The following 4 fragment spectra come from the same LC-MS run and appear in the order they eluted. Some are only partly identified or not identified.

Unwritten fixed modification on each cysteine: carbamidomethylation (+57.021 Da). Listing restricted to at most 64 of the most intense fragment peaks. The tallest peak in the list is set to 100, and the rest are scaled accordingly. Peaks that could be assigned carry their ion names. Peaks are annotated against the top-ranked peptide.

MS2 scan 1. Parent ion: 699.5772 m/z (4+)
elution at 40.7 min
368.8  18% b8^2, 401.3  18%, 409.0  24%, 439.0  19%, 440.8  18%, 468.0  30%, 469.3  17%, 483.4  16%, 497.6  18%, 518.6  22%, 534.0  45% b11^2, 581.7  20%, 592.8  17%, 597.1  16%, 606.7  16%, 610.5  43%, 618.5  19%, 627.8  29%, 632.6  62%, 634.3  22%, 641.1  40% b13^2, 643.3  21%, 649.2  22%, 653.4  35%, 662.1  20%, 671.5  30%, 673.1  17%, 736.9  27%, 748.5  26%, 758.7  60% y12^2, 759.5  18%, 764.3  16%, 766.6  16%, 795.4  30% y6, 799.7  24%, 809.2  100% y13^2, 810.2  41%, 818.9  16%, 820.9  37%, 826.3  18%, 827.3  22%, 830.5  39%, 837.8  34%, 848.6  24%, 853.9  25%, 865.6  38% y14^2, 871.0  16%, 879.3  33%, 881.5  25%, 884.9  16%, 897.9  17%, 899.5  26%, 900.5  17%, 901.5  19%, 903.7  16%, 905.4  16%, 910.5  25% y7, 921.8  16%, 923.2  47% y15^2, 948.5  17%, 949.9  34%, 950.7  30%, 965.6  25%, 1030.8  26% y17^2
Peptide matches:
- ADVKGHGATNDLTFTEEVDMKEMEK: 90%
Calculated monoisotopic mass: 2794.2790 Da
Backbone bonds with an ion: 7 of 24

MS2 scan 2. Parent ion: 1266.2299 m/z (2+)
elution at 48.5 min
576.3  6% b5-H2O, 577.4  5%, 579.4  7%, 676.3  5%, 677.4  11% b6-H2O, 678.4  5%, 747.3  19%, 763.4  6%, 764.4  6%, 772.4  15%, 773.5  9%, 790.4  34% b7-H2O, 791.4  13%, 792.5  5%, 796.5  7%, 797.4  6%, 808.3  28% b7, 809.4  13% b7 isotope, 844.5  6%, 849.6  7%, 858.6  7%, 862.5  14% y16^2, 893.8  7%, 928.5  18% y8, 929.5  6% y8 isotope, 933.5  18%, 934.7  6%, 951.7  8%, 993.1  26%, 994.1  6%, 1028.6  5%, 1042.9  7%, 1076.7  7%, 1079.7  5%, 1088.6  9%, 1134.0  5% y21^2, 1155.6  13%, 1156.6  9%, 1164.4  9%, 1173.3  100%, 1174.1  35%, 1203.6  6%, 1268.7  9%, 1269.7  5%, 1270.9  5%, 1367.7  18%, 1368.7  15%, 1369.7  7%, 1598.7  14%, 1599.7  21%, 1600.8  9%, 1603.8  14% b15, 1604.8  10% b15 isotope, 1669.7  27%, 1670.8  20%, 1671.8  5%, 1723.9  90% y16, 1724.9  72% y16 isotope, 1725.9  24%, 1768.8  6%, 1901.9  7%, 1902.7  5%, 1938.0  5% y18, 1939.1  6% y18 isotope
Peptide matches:
- HQQTVTIPPKSSLSVPYVIVPLK: 60%
- anything else: 40%

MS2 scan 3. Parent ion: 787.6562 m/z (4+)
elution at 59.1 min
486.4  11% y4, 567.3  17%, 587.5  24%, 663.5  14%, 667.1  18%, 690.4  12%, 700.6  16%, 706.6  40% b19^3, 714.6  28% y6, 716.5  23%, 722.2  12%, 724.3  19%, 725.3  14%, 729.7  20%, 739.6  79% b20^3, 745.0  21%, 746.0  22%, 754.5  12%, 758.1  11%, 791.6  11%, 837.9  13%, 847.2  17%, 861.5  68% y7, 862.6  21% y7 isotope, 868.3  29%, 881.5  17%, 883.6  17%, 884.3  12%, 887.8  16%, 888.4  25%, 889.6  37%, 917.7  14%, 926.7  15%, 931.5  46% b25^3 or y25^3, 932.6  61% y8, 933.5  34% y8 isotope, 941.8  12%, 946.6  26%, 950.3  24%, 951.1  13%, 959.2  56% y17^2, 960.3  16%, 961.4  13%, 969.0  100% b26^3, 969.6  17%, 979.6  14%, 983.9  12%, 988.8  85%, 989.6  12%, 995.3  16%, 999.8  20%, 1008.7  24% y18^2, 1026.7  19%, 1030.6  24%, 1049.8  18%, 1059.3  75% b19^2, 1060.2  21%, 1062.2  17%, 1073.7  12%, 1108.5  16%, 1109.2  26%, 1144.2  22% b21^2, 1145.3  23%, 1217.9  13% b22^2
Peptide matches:
- FAHYVVTSQVVNTANEAREVAFDLEIPK: 90%
Calculated monoisotopic mass: 3146.6037 Da
Backbone bonds with an ion: 8 of 27

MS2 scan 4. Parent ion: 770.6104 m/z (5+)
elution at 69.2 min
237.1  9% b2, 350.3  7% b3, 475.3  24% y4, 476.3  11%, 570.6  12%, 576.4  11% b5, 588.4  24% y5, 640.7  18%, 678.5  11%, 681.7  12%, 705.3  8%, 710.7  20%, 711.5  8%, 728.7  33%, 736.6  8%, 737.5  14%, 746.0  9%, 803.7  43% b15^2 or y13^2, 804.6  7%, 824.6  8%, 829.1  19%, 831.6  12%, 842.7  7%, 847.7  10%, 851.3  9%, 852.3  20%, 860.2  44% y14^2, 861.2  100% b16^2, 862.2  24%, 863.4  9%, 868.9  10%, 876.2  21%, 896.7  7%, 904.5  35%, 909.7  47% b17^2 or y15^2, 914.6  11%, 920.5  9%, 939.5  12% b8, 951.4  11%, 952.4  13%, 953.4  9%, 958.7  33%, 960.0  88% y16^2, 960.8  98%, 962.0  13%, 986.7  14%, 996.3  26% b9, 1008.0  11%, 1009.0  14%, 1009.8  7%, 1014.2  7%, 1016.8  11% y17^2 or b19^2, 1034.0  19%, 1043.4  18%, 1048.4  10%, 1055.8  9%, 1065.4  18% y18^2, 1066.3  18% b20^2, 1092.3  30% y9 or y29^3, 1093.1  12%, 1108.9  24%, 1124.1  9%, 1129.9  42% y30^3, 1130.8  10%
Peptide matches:
- HVIILM[Oxidation]TDGLHNMGGDPITVIDEIRDLLYIGKDR: 85%
- HVIILMTDGLHNM[Oxidation]GGDPITVIDEIRDLLYIGKDR: 10%
Too few site-determining ions to place the modification firmly.
Calculated monoisotopic mass: 3847.9965 Da
Backbone bonds with an ion: 11 of 33

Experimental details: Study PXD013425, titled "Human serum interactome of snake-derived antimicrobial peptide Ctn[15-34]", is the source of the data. Biological source: Homo sapiens. Affinity-purified serum proteins reduced (DTT), alkylated (iodoacetamide), trypsin-digested in solution, desalted on UltraMicroSpin columns, analysed by LC-MS/MS on an LTQ-Orbitrap Velos Pro. enzyme=trypsin. MS2 spectra: CID, acquired on LTQ Orbitrap Velos. Low-resolution MS/MS; allow 0.5 m/z on fragment masses.